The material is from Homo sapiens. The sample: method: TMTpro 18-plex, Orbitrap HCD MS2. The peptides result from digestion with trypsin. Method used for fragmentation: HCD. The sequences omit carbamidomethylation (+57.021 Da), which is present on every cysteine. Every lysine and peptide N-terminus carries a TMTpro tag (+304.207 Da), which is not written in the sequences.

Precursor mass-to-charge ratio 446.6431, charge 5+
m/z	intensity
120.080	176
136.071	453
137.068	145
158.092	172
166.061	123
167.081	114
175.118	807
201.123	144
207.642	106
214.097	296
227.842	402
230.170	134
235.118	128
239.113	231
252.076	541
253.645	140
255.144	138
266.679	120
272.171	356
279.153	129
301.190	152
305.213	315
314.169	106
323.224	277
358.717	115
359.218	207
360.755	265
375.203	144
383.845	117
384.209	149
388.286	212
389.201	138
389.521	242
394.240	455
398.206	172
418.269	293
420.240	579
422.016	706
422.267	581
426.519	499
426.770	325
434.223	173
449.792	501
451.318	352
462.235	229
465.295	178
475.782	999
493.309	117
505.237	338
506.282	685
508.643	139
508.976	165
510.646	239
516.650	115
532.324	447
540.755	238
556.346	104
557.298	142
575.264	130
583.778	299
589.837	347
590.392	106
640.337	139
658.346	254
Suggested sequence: N(+0.98)HTHQQDIDDLKR (99%)
Molecular formula: C82[13C]14H155N25[15N]4O31 | Calculated monoisotopic mass: 2228.1795 Da | Precursor mass error: -0.2 ppm | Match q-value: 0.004 | Species: Homo sapiens
What each peak is:
158.092  y1-NH3
175.118  y1
279.153  b2++
305.213  whole tag
360.755  y3++
389.201  b4-H2O++
389.521  b7+++
398.206  b4++
418.269  y4++
420.240  b1
462.235  b5++
475.782  y5++
532.324  y6++
557.298  b2
575.264  b7-NH3++
583.778  b7++
589.837  y7++
590.392  y2-NH3
640.337  b3-H2O
658.346  b3